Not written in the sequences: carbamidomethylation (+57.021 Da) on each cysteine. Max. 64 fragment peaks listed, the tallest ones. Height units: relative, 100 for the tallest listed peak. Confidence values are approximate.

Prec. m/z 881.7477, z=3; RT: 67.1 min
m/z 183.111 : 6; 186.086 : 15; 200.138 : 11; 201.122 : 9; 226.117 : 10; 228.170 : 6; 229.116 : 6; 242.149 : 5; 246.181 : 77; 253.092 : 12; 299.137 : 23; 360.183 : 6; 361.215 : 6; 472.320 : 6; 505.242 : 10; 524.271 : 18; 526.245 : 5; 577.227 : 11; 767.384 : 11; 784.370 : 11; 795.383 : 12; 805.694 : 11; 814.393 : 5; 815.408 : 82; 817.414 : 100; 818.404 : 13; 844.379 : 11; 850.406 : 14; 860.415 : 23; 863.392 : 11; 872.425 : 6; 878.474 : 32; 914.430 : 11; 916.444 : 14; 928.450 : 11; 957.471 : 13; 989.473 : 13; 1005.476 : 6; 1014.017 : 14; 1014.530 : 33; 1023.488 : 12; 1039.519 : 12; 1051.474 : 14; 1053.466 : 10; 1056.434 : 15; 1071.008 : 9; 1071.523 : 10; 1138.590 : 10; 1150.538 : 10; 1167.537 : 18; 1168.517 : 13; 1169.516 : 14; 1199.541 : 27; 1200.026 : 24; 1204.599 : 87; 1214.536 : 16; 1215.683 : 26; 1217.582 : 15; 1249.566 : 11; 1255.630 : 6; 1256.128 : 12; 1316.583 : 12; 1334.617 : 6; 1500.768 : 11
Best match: LDNCYFKDIFIYHM[Oxidation]KDYDVK
Probability: 99%
Modified residues: oxidation on M14
Chemical formula: C122H175N27O35S2
Calculated mass: 2642.2185 Da
Precursor mass error: +1.0 ppm
Intensity explained: 25%
Observed mass: 2642.221 Da
Order not shown by the fragments: L1-D2, N3-C4, F6-D8, K15-D16, V19-K20
Ions assigned: 246.181 (y2 +VK), 361.215 (y3 +D), 524.271 (y4 +Y), 767.384 (y6 +KD), 914.430 (y7 +M[Oxidation]), 1051.474 (y8 +H), 526.245 (y8^2+), 1214.536 (y9 +Y), 989.473 (y15^2+), 1071.008 (y16^2+ +Y), 229.116 (b2 +LD), 1056.434 (b8), 1169.516 (b9 +I), 1316.583 (b10 +F), 1199.541 (b18^2+), 228.170 (y2-H2O), 1150.538 (y9-CH4SO), 201.122 (a2)

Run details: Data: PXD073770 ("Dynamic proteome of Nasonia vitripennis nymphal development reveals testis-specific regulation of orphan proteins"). The analysed material came from Nasonia vitripennis. Protein cleavage by trypsin. The instrument was Q Exactive HF.